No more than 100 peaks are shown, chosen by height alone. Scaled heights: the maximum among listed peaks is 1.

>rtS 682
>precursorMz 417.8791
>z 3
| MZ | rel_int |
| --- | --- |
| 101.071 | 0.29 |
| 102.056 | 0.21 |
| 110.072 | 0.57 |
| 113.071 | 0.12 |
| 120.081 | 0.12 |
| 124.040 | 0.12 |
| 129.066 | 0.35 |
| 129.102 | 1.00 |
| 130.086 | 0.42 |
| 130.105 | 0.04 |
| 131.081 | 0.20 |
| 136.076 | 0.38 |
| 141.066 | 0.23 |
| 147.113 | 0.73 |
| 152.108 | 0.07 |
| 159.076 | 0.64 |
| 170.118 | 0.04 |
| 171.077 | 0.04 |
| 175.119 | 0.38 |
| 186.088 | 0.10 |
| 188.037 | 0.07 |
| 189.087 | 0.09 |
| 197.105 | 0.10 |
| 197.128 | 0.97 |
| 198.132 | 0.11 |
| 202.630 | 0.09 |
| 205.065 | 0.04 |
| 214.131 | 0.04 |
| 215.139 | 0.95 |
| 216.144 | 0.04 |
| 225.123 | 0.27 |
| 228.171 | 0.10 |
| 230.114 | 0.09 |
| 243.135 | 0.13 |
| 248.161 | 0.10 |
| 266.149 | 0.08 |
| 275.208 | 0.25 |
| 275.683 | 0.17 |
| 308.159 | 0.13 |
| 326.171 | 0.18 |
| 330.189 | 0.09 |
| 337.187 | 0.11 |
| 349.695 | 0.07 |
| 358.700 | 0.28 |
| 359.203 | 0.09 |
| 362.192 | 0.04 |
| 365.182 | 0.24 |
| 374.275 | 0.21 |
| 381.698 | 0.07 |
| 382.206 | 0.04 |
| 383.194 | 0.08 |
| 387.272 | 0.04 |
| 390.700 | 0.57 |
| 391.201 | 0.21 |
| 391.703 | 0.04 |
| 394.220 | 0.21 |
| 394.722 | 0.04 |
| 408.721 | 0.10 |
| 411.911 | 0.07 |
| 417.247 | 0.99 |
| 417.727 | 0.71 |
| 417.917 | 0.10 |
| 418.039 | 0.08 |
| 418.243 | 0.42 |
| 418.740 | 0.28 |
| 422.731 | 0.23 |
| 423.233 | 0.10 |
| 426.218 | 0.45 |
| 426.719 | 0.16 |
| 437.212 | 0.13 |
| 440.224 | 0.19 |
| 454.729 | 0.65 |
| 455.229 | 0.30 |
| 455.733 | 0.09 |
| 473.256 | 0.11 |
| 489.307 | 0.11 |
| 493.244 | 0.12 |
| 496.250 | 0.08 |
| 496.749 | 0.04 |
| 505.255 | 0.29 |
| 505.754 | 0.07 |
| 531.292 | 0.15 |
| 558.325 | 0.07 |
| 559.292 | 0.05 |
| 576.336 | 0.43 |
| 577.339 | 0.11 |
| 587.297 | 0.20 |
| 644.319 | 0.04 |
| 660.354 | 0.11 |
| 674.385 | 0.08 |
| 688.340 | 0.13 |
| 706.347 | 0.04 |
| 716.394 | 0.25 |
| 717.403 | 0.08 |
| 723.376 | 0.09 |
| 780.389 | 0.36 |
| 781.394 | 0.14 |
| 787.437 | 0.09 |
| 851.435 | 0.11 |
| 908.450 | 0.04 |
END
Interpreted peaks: 102.056 a1; 129.102 y1-18; 130.086 y1-17; 130.105 y1-18 13C; 147.113 y1; 186.088 internal GAG; 215.139 a2; 216.144 a2 13C; 225.123 b2-18; 230.114 internal TGA; 243.135 b2; 275.208 y2; 326.171 b3-18; 330.189 y6-64(2+); 358.700 y7-64(2+); 359.203 y7-64(2+) 13C; 362.192 y6(2+); 374.275 y3; 381.698 y7-18(2+); 383.194 b4-18; 390.700 y7(2+); 391.201 y7(2+) 13C; 391.703 y7(2+) 13C2; 394.220 y8-64(2+); 394.722 y8-64(2+) 13C; 422.731 y9-64(2+); 423.233 y9-64(2+) 13C; 426.218 y8(2+); 426.719 y8(2+) 13C; 454.729 y9(2+); 455.229 y9(2+) 13C; 455.733 y9(2+) 13C2; 473.256 y10-64(2+); 489.307 y4; 496.250 y10-18(2+); 496.749 y10-18(2+) 13C; 505.255 y10(2+); 505.754 y10(2+) 13C; 558.325 y5-18; 576.336 y5; 577.339 y5 13C; 706.347 y6-17; 716.394 y7-64; 717.403 y7-64 13C; 723.376 y6; 780.389 y7; 781.394 y7 13C; 787.437 y8-64; 851.435 y8; 908.450 y9
First choice: ELTGAGM(+15.99)SDVKK
Confidence in the match: 99%
Alternative assignments: none
Mass error: -1.7 ppm; Bonds covered: 10 of 11; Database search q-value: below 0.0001; Protein: Elongation factor Ts (tsf, Q0RDQ5); Location: 14-25; Protein's organism: Frankia alni; Measured neutral mass: 1250.615 Da

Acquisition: The sample was sourced from Frankia alni ACN14a. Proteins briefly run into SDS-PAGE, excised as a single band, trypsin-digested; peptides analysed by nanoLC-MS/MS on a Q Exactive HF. Experimental condition: strain: ACN14a. Proteins were proteolysed with trypsin.